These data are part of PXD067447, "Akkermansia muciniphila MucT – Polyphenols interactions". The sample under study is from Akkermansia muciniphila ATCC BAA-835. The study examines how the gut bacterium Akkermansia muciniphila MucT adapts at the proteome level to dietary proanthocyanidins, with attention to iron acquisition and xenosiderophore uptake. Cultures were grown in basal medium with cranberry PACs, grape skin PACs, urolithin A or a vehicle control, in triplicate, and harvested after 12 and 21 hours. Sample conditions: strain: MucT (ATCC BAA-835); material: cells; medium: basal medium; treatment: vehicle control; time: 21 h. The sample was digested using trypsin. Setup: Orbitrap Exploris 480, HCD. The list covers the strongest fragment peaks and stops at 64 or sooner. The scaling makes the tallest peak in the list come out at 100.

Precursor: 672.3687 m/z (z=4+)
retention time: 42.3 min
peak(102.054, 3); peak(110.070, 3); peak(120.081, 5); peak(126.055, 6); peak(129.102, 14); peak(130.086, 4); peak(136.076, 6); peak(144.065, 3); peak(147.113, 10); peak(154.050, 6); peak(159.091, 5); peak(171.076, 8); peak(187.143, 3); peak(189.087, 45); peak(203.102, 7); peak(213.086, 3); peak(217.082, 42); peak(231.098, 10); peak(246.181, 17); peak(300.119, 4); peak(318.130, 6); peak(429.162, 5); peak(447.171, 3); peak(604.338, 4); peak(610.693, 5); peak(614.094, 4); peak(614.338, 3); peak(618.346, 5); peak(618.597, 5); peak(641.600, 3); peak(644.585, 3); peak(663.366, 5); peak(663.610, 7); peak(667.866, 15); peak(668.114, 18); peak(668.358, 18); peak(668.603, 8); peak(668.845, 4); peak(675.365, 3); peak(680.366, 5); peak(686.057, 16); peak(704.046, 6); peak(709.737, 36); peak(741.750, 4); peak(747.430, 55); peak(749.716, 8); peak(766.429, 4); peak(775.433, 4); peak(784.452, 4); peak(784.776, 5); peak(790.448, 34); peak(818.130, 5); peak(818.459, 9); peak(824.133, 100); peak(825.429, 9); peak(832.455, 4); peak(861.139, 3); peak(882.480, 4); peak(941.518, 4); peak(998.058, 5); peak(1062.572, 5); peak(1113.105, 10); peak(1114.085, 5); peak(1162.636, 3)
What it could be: {"SETELAPEERLLRAIFGEKAAEVK": "strong, 90%"}
Modifications: none
Molecular formula: C118H196N32O39
Precursor error: +4.4 ppm
Explained intensity: 70%
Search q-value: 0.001
From protein: DNA-directed RNA polymerase subunit beta (rpoB, B2UQY2)
Location: 839-862
Neutral mass: 2685.446 Da
Residues whose order the peaks leave open: S1-E2, P7-E8, E9-R13, A14-E22
Identified fragments: 147.113 [y1], 246.181 [y2], 1162.636 [y11], 610.693 [y16+++], 686.057 [y18+++], 709.737 [y19+++], 747.430 [y20+++], 790.448 [y21+++], 824.133 [y22+++], 618.346 [y22++++], 217.082 [b2], 318.130 [b3], 447.171 [b4], 129.102 [y1-H2O], 130.086 [y1-NH3], 300.119 [b3-H2O], 429.162 [b4-H2O], 189.087 [a2], 667.866 [p-H2O++++], 668.114 [p-NH3++++], 203.102 [internal ET-CO], 213.086 [internal ET-H2O], 231.098 [internal ET], 102.054 [immonium E], 120.081 [immonium F], 618.597 [y22++++ 13C]